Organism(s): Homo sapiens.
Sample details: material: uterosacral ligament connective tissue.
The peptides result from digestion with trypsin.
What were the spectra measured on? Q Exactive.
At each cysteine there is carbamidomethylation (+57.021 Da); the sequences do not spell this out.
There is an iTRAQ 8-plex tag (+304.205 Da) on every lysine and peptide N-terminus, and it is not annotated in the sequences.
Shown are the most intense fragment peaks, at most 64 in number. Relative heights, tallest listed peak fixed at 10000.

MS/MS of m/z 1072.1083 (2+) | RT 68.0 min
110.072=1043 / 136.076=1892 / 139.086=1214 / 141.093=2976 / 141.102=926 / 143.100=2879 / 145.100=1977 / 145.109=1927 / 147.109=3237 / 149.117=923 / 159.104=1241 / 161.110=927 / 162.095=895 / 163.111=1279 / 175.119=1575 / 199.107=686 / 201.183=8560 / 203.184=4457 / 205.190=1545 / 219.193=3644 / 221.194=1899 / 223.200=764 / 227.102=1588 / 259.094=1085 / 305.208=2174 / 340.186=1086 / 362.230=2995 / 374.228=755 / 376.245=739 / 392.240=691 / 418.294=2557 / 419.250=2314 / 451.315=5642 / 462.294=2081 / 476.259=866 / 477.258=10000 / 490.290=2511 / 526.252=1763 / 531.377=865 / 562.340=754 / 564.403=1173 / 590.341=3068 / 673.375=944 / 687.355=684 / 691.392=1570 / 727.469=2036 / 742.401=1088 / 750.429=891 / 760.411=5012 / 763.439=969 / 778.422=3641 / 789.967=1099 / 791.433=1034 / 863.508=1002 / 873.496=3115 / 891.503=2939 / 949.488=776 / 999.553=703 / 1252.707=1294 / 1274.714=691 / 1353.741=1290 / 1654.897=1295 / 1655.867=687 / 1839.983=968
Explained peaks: y1 +K (451.315) | y2 +I (564.403) | y3 +Y (727.469) | y8 (1252.707) | b1 +G (362.230) | b2 +D (477.258) | b3 +I (590.341) | b4 +T (691.392) | b5 +S (778.422) | b6 +I (891.503) | b4-H2O (673.375) | b5-H2O (760.411) | b6-H2O (873.496) | a3 (562.340) | a5 (750.429) | a6 (863.508) | int IPE (340.186) | int PELAD (526.252) | imm(Y) (136.076) | intact tag (305.208)
Rank 1: GDITSIPELADYIK, probability 0.99
PTMs: only the fixed ones
Calculated monoisotopic mass: 2142.2034 Da
Mass error: -0.6 ppm
Matched intensity: 42%
Protein: Fermitin family homolog 2 (FERMT2, Q96AC1)
Species: Homo sapiens
Neutral mass: 2142.202 Da
Termini: one end was not made by the enzyme